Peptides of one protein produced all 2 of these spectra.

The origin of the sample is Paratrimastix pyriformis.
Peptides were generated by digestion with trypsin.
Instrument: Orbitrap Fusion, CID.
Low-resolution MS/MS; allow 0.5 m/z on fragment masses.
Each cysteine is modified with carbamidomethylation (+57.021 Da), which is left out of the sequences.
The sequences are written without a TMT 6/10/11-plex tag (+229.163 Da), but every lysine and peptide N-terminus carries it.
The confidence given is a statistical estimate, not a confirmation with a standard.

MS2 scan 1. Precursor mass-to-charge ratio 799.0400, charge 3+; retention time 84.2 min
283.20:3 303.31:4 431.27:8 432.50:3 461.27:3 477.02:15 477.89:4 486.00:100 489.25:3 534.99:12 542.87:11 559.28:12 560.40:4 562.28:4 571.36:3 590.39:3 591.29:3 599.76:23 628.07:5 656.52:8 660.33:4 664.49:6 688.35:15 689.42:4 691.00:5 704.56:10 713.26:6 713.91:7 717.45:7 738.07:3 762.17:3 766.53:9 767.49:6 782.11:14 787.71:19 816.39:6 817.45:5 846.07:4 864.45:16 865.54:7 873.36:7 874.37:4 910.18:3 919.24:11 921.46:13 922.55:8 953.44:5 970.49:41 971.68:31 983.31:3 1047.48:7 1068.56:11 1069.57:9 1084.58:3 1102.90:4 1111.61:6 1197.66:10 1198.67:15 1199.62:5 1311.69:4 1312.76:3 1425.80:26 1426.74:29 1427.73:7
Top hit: MQGGGGFGFEGGNPGQEQQQR
Conf.: almost certain, 99%
Fragment ions:
283.20 3 ?
303.31 4 y2
431.27 8 y3
432.50 3 ?
461.27 3 ?
477.02 15 ?
477.89 4 ?
486.00 100 y8(2+)
489.25 3 b2
534.99 12 b9(2+)
542.87 11 y9(2+)
559.28 12 y4
560.40 4 y4 13C
562.28 4 y10-H2O(2+)
571.36 3 y10(2+)
590.39 3 b10-H2O(2+)
591.29 3 ?
599.76 23 y11(2+) or b10(2+)
628.07 5 ?
656.52 8 b12(2+)
660.33 4 b5
664.49 6 y12(2+)
688.35 15 y5
689.42 4 ?
691.00 5 ?
704.56 10 b13-H2O(2+)
713.26 6 b13(2+)
713.91 7 ?
717.45 7 b6
738.07 3 y13(2+)
762.17 3 ?
766.53 9 y14(2+)
767.49 6 ?
782.11 14 ?
787.71 19 ?
816.39 6 y6
817.45 5 ?
846.07 4 ?
864.45 16 b7
865.54 7 b7 13C
873.36 7 y7
874.37 4 y7 13C
910.18 3 ?
919.24 11 b17(2+)
921.46 13 b8
922.55 8 b8 13C
953.44 5 y8-NH3
970.49 41 y8
971.68 31 y8 13C
983.31 3 ?
1047.48 7 ?
1068.56 11 b9
1069.57 9 b9 13C
1084.58 3 y9
1102.90 4 ?
1111.61 6 ?
1197.66 10 b10
1198.67 15 y11
1199.62 5 y11 13C
1311.69 4 b12
1312.76 3 b12 13C
1425.80 26 b13
1426.74 29 b13 13C
1427.73 7 ?

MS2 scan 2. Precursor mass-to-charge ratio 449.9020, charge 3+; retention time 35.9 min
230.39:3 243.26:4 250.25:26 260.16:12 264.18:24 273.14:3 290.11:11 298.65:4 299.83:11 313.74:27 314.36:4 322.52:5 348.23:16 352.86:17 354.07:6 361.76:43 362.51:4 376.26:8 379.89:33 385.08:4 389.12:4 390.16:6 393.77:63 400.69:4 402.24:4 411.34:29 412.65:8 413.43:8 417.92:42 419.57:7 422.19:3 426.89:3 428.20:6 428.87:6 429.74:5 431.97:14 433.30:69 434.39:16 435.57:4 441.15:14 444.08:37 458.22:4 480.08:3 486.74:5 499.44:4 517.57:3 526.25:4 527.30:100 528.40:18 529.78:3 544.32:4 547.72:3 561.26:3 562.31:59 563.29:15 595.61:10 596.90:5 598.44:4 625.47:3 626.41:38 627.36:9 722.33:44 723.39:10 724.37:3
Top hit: CHVCEGK
Conf.: almost certain, 99%
Fragment ions:
230.39 3 ?
243.26 4 ?
250.25 26 ?
260.16 12 ?
264.18 24 b2(2+)
273.14 3 ?
290.11 11 ?
298.65 4 ?
299.83 11 ?
313.74 27 b3(2+)
314.36 4 ?
322.52 5 ?
348.23 16 ?
352.86 17 y4-H2O(2+)
354.07 6 ?
361.76 43 y4(2+)
362.51 4 ?
376.26 8 y1
379.89 33 ?
385.08 4 ?
389.12 4 ?
390.16 6 b1
393.77 63 b4(2+)
400.69 4 ?
402.24 4 ?
411.34 29 y5(2+)
412.65 8 ?
413.43 8 ?
417.92 42 ?
419.57 7 ?
422.19 3 ?
426.89 3 ?
428.20 6 ?
428.87 6 ?
429.74 5 ?
431.97 14 ?
433.30 69 y2
434.39 16 y2 13C
435.57 4 ?
441.15 14 ?
444.08 37 parent-H2O(3+)
458.22 4 b5(2+)
480.08 3 ?
486.74 5 b6(2+)
499.44 4 ?
517.57 3 ?
526.25 4 ?
527.30 100 b2
528.40 18 b2 13C
529.78 3 ?
544.32 4 y3-H2O
547.72 3 ?
561.26 3 ?
562.31 59 y3
563.29 15 y3 13C
595.61 10 ?
596.90 5 ?
598.44 4 ?
625.47 3 ?
626.41 38 b3
627.36 9 b3 13C
722.33 44 y4
723.39 10 y4 13C
724.37 3 ?

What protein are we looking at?
DnaJ shv (PAPYR_5254, A0ABQ8UJH6).

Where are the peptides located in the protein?
MQGGGGFGFEGGNPGQEQQQR (109-129), CHVCEGK (196-202).

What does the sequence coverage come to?
Of 349 residues, they cover 28 (8%).